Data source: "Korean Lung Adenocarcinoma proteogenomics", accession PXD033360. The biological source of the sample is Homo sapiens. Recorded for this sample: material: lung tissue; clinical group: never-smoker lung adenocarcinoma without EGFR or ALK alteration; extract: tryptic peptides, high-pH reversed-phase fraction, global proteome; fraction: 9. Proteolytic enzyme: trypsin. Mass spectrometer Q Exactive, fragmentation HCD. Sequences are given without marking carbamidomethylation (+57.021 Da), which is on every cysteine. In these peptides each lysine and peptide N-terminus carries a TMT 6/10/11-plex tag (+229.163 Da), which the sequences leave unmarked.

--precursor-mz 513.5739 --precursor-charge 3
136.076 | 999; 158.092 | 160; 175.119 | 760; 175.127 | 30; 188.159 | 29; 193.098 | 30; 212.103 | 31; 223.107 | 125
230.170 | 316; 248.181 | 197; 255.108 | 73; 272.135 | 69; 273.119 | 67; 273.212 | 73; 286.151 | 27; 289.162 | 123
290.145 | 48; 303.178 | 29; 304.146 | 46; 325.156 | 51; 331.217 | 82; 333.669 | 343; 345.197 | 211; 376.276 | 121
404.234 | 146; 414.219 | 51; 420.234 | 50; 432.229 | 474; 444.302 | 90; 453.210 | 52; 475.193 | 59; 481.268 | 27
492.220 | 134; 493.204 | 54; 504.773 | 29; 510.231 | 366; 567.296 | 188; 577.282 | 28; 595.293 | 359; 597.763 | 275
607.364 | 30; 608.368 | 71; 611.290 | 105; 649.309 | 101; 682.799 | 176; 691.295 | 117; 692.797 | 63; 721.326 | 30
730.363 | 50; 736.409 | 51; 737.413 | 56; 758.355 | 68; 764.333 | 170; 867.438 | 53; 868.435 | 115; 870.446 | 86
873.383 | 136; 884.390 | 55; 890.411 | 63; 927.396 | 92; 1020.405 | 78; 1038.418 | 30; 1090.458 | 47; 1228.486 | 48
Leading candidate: DSYYDRGYDR (very high)
Mods: only the fixed ones
Precursor mass error: -0.1 ppm
Matched intensity: 72%
Bond coverage: 9 of 9
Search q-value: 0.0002
Protein match: Transformer-2 protein homolog alpha (TRA2A, Q13595)
Location: 235-244
Species: Homo sapiens
Residues the ladder does not order: none
Annotated peaks:
136.076 | 999 [imm Y]; 158.092 | 160 [y1-NH3]; 175.119 | 760 [y1]; 175.127 | 30 [?]; 188.159 | 29 [?]; 193.098 | 30 [?]; 212.103 | 31 [?]; 223.107 | 125 [?]
230.170 | 316 [tag ion]; 248.181 | 197 [?]; 255.108 | 73 [?]; 272.135 | 69 [y2-H2O]; 273.119 | 67 [y2-NH3]; 273.212 | 73 [?]; 286.151 | 27 [?]; 289.162 | 123 [?]
290.145 | 48 [y2]; 303.178 | 29 [?]; 304.146 | 46 [?]; 325.156 | 51 [y5-NH3++]; 331.217 | 82 [?]; 333.669 | 343 [y5++]; 345.197 | 211 [b1]; 376.276 | 121 [?]
404.234 | 146 [a2]; 414.219 | 51 [b2-H2O]; 420.234 | 50 [?]; 432.229 | 474 [b2]; 444.302 | 90 [?]; 453.210 | 52 [y3]; 475.193 | 59 [?]; 481.268 | 27 [?]
492.220 | 134 [y4-H2O]; 493.204 | 54 [y4-NH3]; 504.773 | 29 [?]; 510.231 | 366 [y4]; 567.296 | 188 [a3]; 577.282 | 28 [b3-H2O]; 595.293 | 359 [b3]; 597.763 | 275 [y9++]
607.364 | 30 [?]; 608.368 | 71 [?]; 611.290 | 105 [?]; 649.309 | 101 [y5-NH3]; 682.799 | 176 [b9++]; 691.295 | 117 [?]; 692.797 | 63 [?]; 721.326 | 30 [?]
730.363 | 50 [a4]; 736.409 | 51 [?]; 737.413 | 56 [?]; 758.355 | 68 [b4]; 764.333 | 170 [y6-NH3]; 867.438 | 53 [?]; 868.435 | 115 [?]; 870.446 | 86 [?]
873.383 | 136 [b5]; 884.390 | 55 [?]; 890.411 | 63 [?]; 927.396 | 92 [y7-NH3]; 1020.405 | 78 [?]; 1038.418 | 30 [?]; 1090.458 | 47 [y8-NH3]; 1228.486 | 48 [?]